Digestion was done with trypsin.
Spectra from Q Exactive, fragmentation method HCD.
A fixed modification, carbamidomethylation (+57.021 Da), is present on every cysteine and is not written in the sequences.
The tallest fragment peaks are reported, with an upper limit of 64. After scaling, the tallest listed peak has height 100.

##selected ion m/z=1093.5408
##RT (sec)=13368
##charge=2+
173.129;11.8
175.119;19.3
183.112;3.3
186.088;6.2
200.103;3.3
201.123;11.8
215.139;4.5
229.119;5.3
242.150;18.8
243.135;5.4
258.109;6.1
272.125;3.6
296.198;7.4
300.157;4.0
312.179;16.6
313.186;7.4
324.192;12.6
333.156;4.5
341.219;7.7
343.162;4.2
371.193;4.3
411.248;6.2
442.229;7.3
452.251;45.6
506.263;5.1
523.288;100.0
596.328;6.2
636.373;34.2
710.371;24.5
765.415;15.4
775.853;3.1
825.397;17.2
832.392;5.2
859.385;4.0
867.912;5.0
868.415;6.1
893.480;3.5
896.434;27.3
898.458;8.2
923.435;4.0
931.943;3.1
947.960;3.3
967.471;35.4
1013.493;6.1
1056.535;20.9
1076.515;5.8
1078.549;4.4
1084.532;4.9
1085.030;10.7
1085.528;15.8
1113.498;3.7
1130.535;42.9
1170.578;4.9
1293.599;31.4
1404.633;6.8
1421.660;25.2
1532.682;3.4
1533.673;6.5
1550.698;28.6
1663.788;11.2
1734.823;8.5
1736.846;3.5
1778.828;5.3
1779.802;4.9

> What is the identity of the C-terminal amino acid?
It is arginine (R).

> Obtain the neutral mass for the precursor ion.
Computed: 2185.067 Da. Method: (m/z − 1.00728) × 2.

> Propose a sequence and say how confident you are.
(pyro)-QVLQALEQYYAADNANVHR
Assignment confidence: 0.99

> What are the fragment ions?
[(175.12, "y1"), (183.11, "a2"), (186.09, "int NA"), (200.10, "int QA"), (215.14, "int LE-CO"), (242.15, "int LQ"), (243.14, "int LE"), (258.11, "int EQ"), (296.20, "a3"), (312.18, "y2"), (313.19, "int LQA"), (324.19, "b3"), (341.22, "int VLQ"), (371.19, "int LEQ"), (411.25, "y3"), (442.23, "int QALE"), (452.25, "b4"), (506.26, "b5-NH3"), (523.29, "b5"), (596.33, "y5"), (636.37, "b6"), (710.37, "y6"), (765.42, "b7"), (775.85, "y13 2+"), (825.40, "y7"), (832.39, "y14 2+"), (867.91, "y15 2+"), (868.42, "y15 2+ 13C"), (893.48, "b8"), (896.43, "y8"), (923.44, "y16-NH3 2+"), (931.94, "y16 2+"), (967.47, "y9"), (1056.54, "b9"), (1084.53, "precursor-H2O 2+"), (1085.03, "precursor-NH3 2+"), (1085.53, "precursor-NH3 2+ 13C"), (1113.50, "y10-NH3"), (1130.54, "y10"), (1293.60, "y11"), (1404.63, "y12-NH3"), (1421.66, "y12"), (1532.68, "y13-H2O"), (1533.67, "y13-NH3"), (1550.70, "y13"), (1663.79, "y14"), (1734.82, "y15")]

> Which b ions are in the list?
b3, b4, b5, b6, b7, b8 and b9.

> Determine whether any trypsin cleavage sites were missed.
Missed sites: 0.